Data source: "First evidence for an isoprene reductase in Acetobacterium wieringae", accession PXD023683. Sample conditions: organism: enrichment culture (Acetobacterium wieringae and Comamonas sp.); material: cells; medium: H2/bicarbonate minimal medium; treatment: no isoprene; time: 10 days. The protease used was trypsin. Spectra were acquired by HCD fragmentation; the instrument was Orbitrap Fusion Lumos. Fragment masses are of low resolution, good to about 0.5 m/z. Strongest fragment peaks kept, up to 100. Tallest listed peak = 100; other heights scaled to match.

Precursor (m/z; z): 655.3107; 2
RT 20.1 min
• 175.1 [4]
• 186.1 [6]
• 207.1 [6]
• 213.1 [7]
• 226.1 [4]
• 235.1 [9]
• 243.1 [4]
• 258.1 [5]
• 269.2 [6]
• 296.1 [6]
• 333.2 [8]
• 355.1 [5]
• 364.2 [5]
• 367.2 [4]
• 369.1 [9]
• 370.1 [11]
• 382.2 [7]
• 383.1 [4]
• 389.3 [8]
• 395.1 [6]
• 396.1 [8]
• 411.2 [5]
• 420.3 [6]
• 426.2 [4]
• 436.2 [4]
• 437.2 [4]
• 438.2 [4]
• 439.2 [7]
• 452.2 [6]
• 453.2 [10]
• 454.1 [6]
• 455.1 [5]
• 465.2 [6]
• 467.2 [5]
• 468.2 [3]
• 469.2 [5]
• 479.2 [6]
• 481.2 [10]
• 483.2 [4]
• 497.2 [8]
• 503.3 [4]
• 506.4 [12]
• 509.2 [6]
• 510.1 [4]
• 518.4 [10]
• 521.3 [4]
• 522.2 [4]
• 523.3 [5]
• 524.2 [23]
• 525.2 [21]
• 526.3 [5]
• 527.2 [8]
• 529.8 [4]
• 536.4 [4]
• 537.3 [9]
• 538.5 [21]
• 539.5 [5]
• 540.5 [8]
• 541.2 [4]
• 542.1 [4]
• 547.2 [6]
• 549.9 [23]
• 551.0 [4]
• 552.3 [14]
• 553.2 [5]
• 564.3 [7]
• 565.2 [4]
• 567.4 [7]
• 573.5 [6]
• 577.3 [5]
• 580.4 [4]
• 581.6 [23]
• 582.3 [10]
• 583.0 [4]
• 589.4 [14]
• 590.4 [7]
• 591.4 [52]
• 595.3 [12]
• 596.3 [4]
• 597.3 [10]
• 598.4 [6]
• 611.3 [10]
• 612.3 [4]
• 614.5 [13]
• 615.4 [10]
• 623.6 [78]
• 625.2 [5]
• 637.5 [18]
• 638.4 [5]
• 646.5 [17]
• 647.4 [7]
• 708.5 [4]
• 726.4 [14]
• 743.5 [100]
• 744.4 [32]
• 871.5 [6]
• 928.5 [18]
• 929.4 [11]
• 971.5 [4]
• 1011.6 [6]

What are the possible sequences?
FSM(+15.99)GKPQENQK
Estimated confidence: 0.98
Alternative assignments: -

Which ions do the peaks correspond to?
207.1 is a2, 235.1 is b2, 364.2 is b3-18, 382.2 is b3, 389.3 is y3, 411.2 is a4, 439.2 is b4, 518.4 is y4, 538.5 is y9^2+, 567.4 is b5, 726.4 is y6-17, 743.5 is y6, 744.4 is y6 isotope, 871.5 is y7, 928.5 is y8, 929.4 is y8 isotope

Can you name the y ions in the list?
y3, y4, y6, y7, y8 and y9.

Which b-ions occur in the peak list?
b2, b3, b4 and b5.